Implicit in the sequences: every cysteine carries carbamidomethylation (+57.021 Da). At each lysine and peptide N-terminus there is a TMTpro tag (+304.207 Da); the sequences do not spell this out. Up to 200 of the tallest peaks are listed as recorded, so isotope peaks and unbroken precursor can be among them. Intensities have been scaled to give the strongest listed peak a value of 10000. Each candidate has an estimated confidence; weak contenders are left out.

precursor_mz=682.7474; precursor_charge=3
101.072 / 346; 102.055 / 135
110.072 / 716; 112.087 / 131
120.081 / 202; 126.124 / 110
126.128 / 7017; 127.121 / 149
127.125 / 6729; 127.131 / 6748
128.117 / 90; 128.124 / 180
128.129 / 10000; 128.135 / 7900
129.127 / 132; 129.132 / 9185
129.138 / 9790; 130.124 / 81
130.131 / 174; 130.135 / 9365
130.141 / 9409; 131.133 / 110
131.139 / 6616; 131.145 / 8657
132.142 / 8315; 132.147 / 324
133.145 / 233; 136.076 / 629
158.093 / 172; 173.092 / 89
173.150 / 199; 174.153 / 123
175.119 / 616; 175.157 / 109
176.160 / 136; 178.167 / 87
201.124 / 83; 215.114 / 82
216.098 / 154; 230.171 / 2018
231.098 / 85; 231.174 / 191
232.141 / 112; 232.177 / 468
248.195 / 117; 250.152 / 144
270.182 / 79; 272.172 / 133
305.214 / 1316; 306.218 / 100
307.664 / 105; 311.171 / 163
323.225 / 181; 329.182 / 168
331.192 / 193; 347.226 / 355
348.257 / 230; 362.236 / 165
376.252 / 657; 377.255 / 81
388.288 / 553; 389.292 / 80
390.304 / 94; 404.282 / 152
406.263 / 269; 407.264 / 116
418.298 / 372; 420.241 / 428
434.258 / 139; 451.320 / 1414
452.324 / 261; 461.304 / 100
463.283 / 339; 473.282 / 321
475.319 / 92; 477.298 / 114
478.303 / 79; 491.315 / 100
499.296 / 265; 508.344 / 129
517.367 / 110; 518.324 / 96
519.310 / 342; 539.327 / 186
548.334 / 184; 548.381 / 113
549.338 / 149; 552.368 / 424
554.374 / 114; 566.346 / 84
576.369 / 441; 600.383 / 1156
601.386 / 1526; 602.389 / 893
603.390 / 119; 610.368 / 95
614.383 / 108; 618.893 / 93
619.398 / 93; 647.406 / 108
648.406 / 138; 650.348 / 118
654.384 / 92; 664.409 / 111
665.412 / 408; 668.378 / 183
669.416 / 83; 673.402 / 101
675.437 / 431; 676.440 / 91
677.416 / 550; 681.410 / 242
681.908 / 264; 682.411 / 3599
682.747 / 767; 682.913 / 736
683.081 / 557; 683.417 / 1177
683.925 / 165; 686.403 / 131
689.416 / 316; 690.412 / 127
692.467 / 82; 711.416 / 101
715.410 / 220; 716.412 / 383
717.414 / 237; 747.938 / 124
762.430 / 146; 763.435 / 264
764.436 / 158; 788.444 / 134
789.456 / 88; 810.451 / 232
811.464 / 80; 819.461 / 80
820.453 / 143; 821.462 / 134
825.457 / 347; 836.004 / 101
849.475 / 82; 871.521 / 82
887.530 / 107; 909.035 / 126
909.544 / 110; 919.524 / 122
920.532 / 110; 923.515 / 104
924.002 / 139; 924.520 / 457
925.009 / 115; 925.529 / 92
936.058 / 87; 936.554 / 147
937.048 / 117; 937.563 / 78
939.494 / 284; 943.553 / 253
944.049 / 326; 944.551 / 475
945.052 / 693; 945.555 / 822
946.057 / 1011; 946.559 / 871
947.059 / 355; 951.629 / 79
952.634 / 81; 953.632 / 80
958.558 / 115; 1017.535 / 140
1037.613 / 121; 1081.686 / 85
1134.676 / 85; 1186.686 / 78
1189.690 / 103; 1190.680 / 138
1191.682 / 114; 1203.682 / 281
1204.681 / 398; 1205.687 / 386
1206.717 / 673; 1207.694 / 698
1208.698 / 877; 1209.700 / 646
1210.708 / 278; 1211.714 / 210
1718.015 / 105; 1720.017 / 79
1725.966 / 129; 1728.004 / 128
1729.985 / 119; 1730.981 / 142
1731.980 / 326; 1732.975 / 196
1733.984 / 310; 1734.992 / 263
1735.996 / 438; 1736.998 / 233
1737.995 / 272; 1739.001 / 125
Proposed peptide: ASLVKEEETK
Match confidence: secure, 99%
Alternatives: none in contention
Modified residues: only the fixed ones; Molecular formula: C72[13C]21H159N15[15N]6O28; Monoisotopic mass: 2045.2190 Da; Mass error: +0.7 ppm; Bonds covered: 8 of 9; Neutral mass: 2045.220 Da; Order taken from the database: none
Labelled peaks: 451.32 [y1 +K]; 552.37 [y2 +T]; 810.45 [y4 +EE]; 939.49 [y5 +E]; 686.40 [y6^2 +K]; 376.25 [b1 +A]; 463.28 [b2 +S]; 576.37 [b3 +L]; 675.44 [b4 +V]; 554.37 [b5^2 +K]; 618.89 [b6^2 +E]; 747.94 [b8^2 +EE]; 348.26 [a1]; 682.75 [p^3]; 102.06 [imm E]; 305.21 [cleaved tag]; 126.12 [tag reporter]; 126.13 [tag reporter]; 127.12 [tag reporter]; 127.13 [tag reporter]; 127.13 [tag reporter]; 128.12 [tag reporter]; 128.13 [tag reporter]; 128.14 [tag reporter]; 129.13 [tag reporter]; 129.13 [tag reporter]; 129.14 [tag reporter]; 130.13 [tag reporter]; 130.14 [tag reporter]; 130.14 [tag reporter]; 131.13 [tag reporter]; 131.14 [tag reporter]; 131.15 [tag reporter]; 132.14 [tag reporter]; 132.15 [tag reporter]; 133.15 [tag reporter]; 306.22 [cleaved tag iso1]; 377.26 [b1 iso1]; 452.32 [y1 iso1]; 619.40 [b6^2 iso1]; 676.44 [b4 iso1]; 683.08 [p^3 iso1]; 683.42 [p^3 iso2]

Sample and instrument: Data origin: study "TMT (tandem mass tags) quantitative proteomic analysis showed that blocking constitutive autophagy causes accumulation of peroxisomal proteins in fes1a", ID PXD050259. Taxonomy: Arabidopsis thaliana. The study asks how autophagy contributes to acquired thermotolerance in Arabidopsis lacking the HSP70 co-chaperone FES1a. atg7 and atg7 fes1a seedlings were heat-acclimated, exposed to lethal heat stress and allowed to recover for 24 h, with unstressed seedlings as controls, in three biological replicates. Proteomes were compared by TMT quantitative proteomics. Recorded for this sample: material: seedlings; medium: MS solid medium. The peptides result from digestion with trypsin. Data were collected with HCD fragmentation on Q Exactive HF.